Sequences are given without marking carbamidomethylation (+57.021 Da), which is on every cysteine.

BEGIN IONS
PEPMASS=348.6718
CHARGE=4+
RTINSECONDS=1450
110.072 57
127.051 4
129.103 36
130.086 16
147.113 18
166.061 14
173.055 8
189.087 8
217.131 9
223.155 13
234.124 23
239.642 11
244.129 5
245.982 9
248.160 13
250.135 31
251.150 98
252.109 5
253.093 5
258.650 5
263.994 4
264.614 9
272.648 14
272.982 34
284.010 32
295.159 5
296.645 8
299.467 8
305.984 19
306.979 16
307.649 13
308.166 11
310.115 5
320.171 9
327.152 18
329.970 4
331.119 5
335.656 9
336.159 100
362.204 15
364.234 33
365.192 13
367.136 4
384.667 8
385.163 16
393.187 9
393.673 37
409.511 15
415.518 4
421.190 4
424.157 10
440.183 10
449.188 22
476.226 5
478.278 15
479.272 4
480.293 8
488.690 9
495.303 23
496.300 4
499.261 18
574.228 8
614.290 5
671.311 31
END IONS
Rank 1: LHLNQN(deam)GDHNTK
Estimated probability: 98%
Matched intensity: 65%
Bonds covered: 10 of 11
Species: Homo sapiens
Stretches of unproven order: L1-H2
Ion assignments:
Imm-H: 110.072
y1-H2O: 129.103
y1-NH3: 130.086
y1: 147.113
int N(deam)G: 173.055
a2: 223.155
b4 2+: 239.642
y2: 248.160
y4 2+: 250.135
b2: 251.150
int HN: 252.109
int DH: 253.093
b5-NH3 2+: 295.159
y5 2+: 307.649
int GDH: 310.115
y6-H2O 2+: 327.152
y6 2+: 336.159
y3: 362.204
b3: 364.234
int HLN: 365.192
int DHN: 367.136
y7-H2O 2+: 384.667
y7-NH3 2+: 385.163
y7 2+: 393.673
int GDHN: 424.157
y8-NH3 2+: 449.188
b4: 478.278
y4: 499.261
y5: 614.290
y6: 671.311

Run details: Sample organism: Homo sapiens. Cleavage enzyme: trypsin. Precursor fragmentation: HCD.